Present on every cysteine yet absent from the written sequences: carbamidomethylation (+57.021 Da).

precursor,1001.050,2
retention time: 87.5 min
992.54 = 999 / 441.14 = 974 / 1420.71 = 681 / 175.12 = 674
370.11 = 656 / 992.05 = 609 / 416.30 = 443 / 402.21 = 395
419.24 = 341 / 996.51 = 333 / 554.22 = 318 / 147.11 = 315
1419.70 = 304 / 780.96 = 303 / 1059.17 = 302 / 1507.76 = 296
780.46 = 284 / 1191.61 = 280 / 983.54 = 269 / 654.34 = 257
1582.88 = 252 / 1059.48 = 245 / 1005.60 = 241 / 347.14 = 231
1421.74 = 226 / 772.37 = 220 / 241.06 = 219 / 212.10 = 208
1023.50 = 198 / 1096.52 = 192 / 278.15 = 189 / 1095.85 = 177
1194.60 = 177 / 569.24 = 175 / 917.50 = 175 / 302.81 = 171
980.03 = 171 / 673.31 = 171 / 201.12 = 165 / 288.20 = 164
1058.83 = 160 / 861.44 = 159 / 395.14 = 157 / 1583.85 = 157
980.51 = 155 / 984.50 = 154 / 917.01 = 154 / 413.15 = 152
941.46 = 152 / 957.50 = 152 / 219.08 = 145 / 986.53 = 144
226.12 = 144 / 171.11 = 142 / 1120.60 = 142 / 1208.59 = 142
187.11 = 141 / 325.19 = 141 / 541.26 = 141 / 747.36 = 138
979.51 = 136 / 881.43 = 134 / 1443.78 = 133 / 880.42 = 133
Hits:
1) APSGEVAIRDIVQFVPFR [90%]
Formula: C92H145N25O25 | Bonds covered: 7 of 17 | Measured neutral mass: 2000.085 Da | Stretches of unproven order: A1-P2, S3-E5, A7-R9, I11-V15, P16-F17
Peak identities: 175.12 y1, 402.21 y3-NH3, 419.24 y3, 541.26 b6, 780.46 y13 2+, 780.96 y13 2+ isotope, 917.01 y16 2+, 992.05 prec-H2O 2+, 992.54 prec-NH3 2+, 996.51 b10, 1005.60 y8, 1120.60 y9, 1191.61 b12-NH3, 1443.78 y12-NH3, 1582.88 b15

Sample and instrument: The sample was taken from Mus musculus. Cleaved with trypsin. Fragmentation | HCD.